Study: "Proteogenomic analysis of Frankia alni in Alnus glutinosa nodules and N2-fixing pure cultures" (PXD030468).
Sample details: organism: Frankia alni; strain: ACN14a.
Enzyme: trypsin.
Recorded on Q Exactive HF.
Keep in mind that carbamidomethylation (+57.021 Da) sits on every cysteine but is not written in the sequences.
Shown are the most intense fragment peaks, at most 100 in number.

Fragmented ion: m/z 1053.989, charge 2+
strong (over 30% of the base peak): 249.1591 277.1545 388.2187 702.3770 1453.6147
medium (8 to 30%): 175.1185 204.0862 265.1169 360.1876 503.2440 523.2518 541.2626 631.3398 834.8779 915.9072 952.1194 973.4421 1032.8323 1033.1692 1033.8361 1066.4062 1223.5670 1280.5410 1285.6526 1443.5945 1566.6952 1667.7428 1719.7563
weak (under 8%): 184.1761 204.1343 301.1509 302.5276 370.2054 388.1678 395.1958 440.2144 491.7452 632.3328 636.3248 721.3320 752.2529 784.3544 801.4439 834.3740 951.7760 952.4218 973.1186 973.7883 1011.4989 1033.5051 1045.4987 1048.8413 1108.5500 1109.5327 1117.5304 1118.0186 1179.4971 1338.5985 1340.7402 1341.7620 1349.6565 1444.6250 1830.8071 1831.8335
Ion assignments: 204.13 y2 | 249.16 a2 | 265.12 YT internal | 277.15 b2 | 370.21 y4-H2O | 388.22 y4 | 440.21 b3 | 503.24 y5 | 523.25 b4-H2O | 541.26 b4 | 631.34 y6 | 702.38 y7 | 801.44 y8 | 834.37 y15++ | 915.91 y16++ | 952.42 b16++ | 1108.55 y10 | 1223.57 y11 | 1338.60 y12 | 1453.61 y13 | 1566.70 y14 | 1667.74 y15 | 1719.76 b14 | 1830.81 y16
Likeliest peptide: YIYTIDDDCFVAKDPSGK
Match confidence: very strong, 99%
Modified residues: only the fixed ones
Chemical formula: C94H139N21O32S
Monoisotopic mass: 2105.9616 Da
Explained intensity: 61%
Precursor neutral mass: 2105.963 Da